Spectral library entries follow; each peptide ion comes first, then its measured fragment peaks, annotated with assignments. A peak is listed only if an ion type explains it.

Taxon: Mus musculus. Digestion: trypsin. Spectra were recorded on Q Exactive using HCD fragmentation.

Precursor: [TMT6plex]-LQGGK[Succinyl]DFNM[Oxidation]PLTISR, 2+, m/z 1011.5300
120.081(50) <imm. F>
158.093(53) <y1-NH3>
175.119(136) <y1>
230.171(1000) <cleaved tag>
245.125(52) <y2-NH3>
262.151(63) <y2>
294.182(84) <internal PLT-H2O>
312.192(60) <internal PLT>
315.260(187) <a1>
343.255(319) <b1>
443.319(63) <a2>
471.313(208) <b2>
476.283(50) <y4>
528.336(69) <b3>
585.357(55) <b4>
686.419(121) <y6>
769.459(54) <y7-CH4SO>
813.468(63) <b5>
928.495(185) <b6>
979.531(208) <parent-CH4SO++>
980.033(391) <parent-CH4SO++ iso1>
1030.569(211) <y9-CH4SO>
1189.607(47) <b8>
1190.606(48) <b8 iso1>
1272.644(45) <b9-CH4SO>
Est. probability: 0.90

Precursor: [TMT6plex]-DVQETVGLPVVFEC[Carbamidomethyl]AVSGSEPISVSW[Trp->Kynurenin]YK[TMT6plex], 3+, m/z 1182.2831
120.081(481) <imm. F>
133.043(114) <imm. C(cam)>
169.134(641) <internal PV-CO>
183.149(407) <internal LP-CO>
197.129(809) <internal PV>
204.080(128) <internal C[Carbamidomethyl]A-CO>
211.144(162) <internal LP>
219.149(182) <internal VF-CO>
230.170(289) <cleaved tag>
232.075(167) <internal C[Carbamidomethyl]A>
247.144(133) <internal VF>
277.118(197) <internal FE>
280.166(191) <internal PIS-H2O>
296.197(455) <internal PVV>
298.176(130) <internal PIS>
331.144(175) <internal C[Carbamidomethyl]AV>
345.197(265) <b1>
376.276(801) <y1>
437.149(132) <internal FEC[Carbamidomethyl]>
444.266(210) <b2>
539.339(472) <y2>
572.325(286) <b3>
701.367(281) <b4>
729.413(159) <y3>
784.403(154) <b5-H2O>
802.415(307) <b5>
816.445(610) <y4>
883.472(189) <b6-H2O>
901.483(319) <b6>
915.515(115) <y5>
958.505(914) <b7>
1002.545(293) <y6>
1043.593(126) <a8>
1071.589(1000) <b8>
1212.682(230) <y8>
Est. probability: 0.90